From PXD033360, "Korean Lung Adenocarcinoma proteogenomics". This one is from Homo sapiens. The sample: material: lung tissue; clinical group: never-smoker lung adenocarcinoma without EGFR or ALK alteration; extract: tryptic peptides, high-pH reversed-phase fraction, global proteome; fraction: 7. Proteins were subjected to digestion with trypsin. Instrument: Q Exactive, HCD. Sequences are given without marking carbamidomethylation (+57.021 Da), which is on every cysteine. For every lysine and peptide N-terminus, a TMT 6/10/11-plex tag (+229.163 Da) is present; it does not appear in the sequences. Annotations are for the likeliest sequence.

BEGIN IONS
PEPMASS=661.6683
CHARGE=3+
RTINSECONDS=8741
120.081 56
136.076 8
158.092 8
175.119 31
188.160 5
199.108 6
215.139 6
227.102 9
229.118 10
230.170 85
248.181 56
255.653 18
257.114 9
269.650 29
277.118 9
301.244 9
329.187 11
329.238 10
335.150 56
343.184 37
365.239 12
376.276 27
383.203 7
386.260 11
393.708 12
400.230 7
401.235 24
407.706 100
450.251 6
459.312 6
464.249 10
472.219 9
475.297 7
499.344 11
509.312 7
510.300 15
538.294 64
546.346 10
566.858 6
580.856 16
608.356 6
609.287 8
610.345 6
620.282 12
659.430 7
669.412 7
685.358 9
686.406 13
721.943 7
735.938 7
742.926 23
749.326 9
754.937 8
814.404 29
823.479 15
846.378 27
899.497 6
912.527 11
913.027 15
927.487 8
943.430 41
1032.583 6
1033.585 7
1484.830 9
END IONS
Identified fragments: {"407.706": "b5 2+", "230.170": "intact tag", "538.294": "b3", "335.150": "y2", "120.081": "F immonium", "943.430": "y8", "343.184": "b4 2+", "175.119": "y1", "814.404": "b5", "269.650": "b3 2+", "846.378": "y7", "401.235": "b2", "510.300": "a3", "620.282": "y5", "464.249": "b6 2+", "685.358": "b4", "472.219": "y8 2+", "749.326": "y6", "277.118": "internal FE", "227.102": "internal PE", "927.487": "b6", "609.287": "internal PPELGD", "158.092": "y1-NH3", "199.108": "internal PE-CO", "899.497": "a6"}
ID: GNHFEILPPELGDCR (99%)
Molecular formula: C84[13C]4H136N23[15N]O26S
Calculated mass: 1981.9883 Da
Intensity explained: 62%
Backbone bonds with an ion: 11 of 14
Protein: Volume-regulated anion channel subunit LRRC8C (LRRC8C, Q8TDW0)
Protein positions: 761-775
Protein's organism: Homo sapiens
Observed mass: 1981.983 Da
Order taken from the database: G1-N2, L11-D13